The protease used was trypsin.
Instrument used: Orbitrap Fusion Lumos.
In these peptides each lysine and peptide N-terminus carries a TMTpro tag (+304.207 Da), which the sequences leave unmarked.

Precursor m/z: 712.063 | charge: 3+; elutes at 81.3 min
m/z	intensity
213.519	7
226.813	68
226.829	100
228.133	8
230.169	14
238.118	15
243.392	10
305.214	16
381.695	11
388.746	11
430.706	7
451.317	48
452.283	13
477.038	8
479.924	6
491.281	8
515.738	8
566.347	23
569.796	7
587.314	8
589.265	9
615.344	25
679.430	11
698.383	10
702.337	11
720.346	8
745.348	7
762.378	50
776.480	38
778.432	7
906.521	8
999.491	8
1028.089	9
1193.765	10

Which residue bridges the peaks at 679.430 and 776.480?
It works out to 97.050, which fits proline (P) (residue mass 97.053).

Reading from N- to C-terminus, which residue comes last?
Lysine (K)

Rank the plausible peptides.
FYM(+15.99)PGTLVEPLDK [almost certain]

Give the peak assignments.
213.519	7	n/a
226.813	68	n/a
226.829	100	n/a
228.133	8	n/a
230.169	14	n/a
238.118	15	n/a
243.392	10	n/a
305.214	16	whole tag
381.695	11	n/a
388.746	11	y4^2+
430.706	7	n/a
451.317	48	y1
452.283	13	b1
477.038	8	n/a
479.924	6	n/a
491.281	8	n/a
515.738	8	n/a
566.347	23	y2
569.796	7	n/a
587.314	8	n/a
589.265	9	n/a
615.344	25	b2
679.430	11	y3
698.383	10	b3-64
702.337	11	n/a
720.346	8	n/a
745.348	7	n/a
762.378	50	b3
776.480	38	y4
778.432	7	n/a
906.521	8	n/a
999.491	8	b6-18
1028.089	9	n/a
1193.765	10	n/a

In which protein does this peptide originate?
Metallo-beta-lactamase superfamily protein (Bd2387, Q6MKK1), residues 82 to 94.